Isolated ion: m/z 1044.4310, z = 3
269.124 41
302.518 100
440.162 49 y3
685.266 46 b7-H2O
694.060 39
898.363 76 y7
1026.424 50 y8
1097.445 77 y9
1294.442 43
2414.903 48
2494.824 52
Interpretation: EGTQASEGYFSQSQEEEFAQSEELC(+119.00)AK
Certainty: less likely, 35%
Precursor neutral mass: 3130.271 Da

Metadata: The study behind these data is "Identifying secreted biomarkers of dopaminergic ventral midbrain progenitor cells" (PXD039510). Sample origin: Homo sapiens. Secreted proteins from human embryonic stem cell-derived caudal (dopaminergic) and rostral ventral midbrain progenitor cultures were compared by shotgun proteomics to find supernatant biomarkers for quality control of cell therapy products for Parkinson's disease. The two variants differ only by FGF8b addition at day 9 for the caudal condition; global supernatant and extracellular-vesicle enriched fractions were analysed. The sample: method: label-free LC-MS/MS, Q Exactive HF-X. For digestion, trypsin was used. The fragments were produced by HCD.